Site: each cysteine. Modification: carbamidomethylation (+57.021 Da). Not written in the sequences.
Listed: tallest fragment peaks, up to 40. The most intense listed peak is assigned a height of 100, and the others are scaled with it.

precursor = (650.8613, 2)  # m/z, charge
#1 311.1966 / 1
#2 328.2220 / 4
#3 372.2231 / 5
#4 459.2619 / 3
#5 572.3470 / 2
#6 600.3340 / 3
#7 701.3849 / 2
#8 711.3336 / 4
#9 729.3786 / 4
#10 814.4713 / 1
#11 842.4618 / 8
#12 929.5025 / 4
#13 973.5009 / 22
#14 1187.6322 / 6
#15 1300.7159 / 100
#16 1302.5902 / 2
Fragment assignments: 311.1966 b(2)-NH3+, 328.2220 b(2)+, 372.2231 y(3)+, 459.2619 b(3)+, 572.3470 b(4)+, 600.3340 y(5)+, 701.3849 b(5)+, 729.3786 y(6)+, 814.4713 b(6)+, 842.4618 y(7)+, 929.5025 b(7)+, 973.5009 y(8)+, 1187.6322 y(9)+, 1300.7159 parent+
Top hit: IK[+86.0368]MLEIDPQK
Certainty: 0.90
Other contenders: none
Calculated monoisotopic mass: 1299.7108 Da | Mass error: -2.1 ppm | Source protein: Acetyl-CoA acetyltransferase, mitochondrial (Acat1, Q8QZT1) | Position in protein: 361-370 | Organism: Mus musculus | Specificity: one end was not made by the enzyme | Order taken from the database: P8-K10

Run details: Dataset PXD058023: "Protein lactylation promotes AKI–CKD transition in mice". Sample origin: Mus musculus. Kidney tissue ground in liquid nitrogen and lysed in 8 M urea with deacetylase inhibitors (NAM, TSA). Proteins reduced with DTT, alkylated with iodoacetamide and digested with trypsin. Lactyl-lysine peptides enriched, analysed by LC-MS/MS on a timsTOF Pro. Experimental condition: material: kidney. Enzyme: trypsin. Run on timsTOF Pro. Peaks come from MaxQuant's processed lists, in which most multiply charged fragments are given as 1+.